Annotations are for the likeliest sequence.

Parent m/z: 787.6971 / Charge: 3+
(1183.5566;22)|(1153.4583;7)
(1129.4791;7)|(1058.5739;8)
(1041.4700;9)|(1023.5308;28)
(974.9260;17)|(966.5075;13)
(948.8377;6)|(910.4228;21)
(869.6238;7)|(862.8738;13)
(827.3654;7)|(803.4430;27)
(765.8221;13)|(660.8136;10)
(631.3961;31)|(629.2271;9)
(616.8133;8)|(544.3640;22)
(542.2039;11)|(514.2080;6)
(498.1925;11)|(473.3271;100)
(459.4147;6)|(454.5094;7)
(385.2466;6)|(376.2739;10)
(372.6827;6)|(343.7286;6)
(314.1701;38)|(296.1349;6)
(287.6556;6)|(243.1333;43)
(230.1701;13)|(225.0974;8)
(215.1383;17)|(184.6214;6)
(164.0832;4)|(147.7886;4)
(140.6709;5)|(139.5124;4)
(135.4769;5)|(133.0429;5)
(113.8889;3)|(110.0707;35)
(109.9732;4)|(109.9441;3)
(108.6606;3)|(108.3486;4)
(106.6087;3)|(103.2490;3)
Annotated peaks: y2 = 473.33, b2 = 243.13, b3 = 314.17, immonium H = 110.07, y4 = 631.40, y8 = 1023.53, y6 = 803.44, y9 = 1183.56, y3 = 544.36, b9 = 910.42, a2 = 215.14, y16^2 = 974.93, whole tag = 230.17, y14^2 = 862.87, y7 = 966.51, y1 = 376.27, y10^2 = 660.81, b10 = 1041.47, SH internal = 225.10, y13^2 = 827.37, SHA internal = 296.13, immonium C(cam) = 133.04
Leading candidate: LEAVSHASDMHC[+57.0215]GYGDSAPK[+229.1629], very strong
Mods: carbamidomethylation on C12 and a TMT 6/10/11-plex tag on K20 | Chemical formula: C96[13C]4H154N27[15N]O34S2 | Monoisotopic mass: 2360.0728 Da | Precursor mass error: -1.4 ppm | Share of listed intensity explained: 74% | Bonds covered: 15 of 19 | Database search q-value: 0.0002 | Source protein: Adenylyl cyclase-associated protein (CAP1, A0ABI8AJ08) | Taxon: Felis catus | Observed mass: 2360.069 Da | Residues the ladder does not order: L1-E2, S5-H6, S8-D9, G15-D16

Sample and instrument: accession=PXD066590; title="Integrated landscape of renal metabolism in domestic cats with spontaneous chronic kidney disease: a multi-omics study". This sample is of Felis catus origin. Conditions of this sample: material: kidney cortex. Digestion was done with trypsin. The spectra were recorded on Orbitrap Fusion Lumos.